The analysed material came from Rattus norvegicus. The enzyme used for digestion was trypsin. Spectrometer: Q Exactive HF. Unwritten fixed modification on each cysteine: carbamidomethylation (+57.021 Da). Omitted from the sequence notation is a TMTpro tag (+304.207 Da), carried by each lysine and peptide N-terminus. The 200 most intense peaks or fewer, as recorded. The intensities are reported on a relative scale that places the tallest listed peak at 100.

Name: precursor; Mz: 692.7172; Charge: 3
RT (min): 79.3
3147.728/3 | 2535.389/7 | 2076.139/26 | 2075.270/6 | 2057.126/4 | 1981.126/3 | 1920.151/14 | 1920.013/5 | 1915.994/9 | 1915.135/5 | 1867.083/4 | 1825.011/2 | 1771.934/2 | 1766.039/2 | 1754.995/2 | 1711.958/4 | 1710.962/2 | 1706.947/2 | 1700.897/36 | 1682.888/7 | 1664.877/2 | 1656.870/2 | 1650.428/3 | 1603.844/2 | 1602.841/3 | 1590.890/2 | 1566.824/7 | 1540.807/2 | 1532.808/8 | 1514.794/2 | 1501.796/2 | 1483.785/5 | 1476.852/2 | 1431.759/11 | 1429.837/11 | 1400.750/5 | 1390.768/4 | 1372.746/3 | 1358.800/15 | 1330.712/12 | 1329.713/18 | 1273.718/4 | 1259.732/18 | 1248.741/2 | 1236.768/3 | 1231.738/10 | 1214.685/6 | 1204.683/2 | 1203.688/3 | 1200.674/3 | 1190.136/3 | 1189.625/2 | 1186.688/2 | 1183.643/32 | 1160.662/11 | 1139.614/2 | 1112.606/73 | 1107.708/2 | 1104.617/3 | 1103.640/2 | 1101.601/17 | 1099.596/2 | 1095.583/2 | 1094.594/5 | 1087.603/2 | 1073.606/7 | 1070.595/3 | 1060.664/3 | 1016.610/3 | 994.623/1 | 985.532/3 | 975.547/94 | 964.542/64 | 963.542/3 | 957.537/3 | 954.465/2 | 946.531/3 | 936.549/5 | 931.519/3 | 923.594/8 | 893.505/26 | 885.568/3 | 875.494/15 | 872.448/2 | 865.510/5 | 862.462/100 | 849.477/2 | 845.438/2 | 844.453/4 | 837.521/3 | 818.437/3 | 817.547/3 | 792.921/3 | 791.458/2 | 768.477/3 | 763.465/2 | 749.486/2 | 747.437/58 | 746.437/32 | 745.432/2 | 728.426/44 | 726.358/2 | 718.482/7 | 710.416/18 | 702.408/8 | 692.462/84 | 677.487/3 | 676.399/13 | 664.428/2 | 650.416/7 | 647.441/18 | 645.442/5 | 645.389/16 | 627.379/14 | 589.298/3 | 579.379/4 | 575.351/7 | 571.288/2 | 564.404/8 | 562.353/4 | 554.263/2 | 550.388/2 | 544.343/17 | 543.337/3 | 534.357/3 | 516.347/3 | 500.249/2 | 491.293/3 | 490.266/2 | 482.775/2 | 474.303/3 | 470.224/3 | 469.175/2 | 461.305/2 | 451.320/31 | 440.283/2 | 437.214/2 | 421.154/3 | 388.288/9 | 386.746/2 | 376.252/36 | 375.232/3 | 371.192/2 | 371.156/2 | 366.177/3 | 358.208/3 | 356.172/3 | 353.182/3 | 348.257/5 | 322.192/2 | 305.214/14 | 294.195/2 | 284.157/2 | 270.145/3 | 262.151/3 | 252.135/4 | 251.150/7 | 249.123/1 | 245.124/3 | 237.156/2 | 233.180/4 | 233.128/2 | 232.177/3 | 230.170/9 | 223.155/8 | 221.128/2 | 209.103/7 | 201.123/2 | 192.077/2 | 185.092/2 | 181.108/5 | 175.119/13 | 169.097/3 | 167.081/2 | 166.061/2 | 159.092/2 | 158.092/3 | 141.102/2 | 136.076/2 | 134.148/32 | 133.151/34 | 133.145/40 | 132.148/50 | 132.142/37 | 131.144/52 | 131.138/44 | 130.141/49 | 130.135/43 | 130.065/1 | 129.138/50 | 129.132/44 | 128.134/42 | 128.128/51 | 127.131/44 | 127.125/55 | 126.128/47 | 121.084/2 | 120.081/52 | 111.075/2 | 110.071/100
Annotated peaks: 175.119: y1, 262.151: y2, 375.232: y3, 474.303: y4, 575.351: y5, 676.399: y6, 747.437: y7, 862.462: y8, 975.547: y9, 1112.606: y10, 1183.643: y11, 1431.759: y13, 1532.808: y14, 1700.897: y16, 376.252: b1, 544.343: b3, 645.389: b4, 746.437: b5, 893.505: b6, 964.542: b7, 1101.601: b8, 1214.685: b9, 1329.713: b10, 1400.750: b11, 1501.796: b12, 1602.841: b13, 158.092: y1-NH3, 245.124: y2-NH3, 358.208: y3-NH3, 844.453: y8-H2O, 845.438: y8-NH3, 957.537: y9-H2O, 1094.594: y10-H2O, 1095.583: y10-NH3, 1514.794: y14-H2O, 1682.888: y16-H2O, 627.379: b4-H2O, 728.426: b5-H2O, 875.494: b6-H2O, 946.531: b7-H2O, 1483.785: b12-H2O, 792.921: b13-H2O^2, 348.257: a1, 516.347: a3, 865.510: a6, 936.549: a7, 1073.606: a8, 1186.688: a9, 1372.746: a11, 2076.139: p, 141.102: internal PA-CO, 169.097: internal PA, 181.108: internal AH-CO, 201.123: internal TV, 209.103: internal AH, 221.128: internal TF-CO, 223.155: internal HL-CO, 249.123: internal TF, 251.150: internal HL, 252.135: internal PAT-H2O, 270.145: internal PAT, 356.172: internal FAH, 366.177: internal HLD, 371.192: internal PATT, 437.214: internal AHLD, 589.298: internal PATTFA, 110.071: immonium H, 120.081: immonium F, 305.214: cleaved tag, 126.128: reporter, 127.125: reporter, 127.131: reporter, 128.128: reporter, 128.134: reporter, 129.132: reporter, 129.138: reporter, 130.135: reporter, 130.141: reporter, 131.138: reporter, 131.144: reporter, 132.142: reporter, 132.148: reporter, 133.145: reporter, 133.151: reporter, 134.148: reporter, 111.075: immonium H isotope, 121.084: immonium F isotope, 1330.712: b10 isotope, 1603.844: b13 isotope
Matches:
- APATTFAHLDATTVLSR [0.99]
Modified residues: only the fixed ones
Mass error: -1.8 ppm
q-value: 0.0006
Neutral mass: 2075.130 Da
Termini: one end was not made by the enzyme
Order not fixed by the main ion series: P2-A3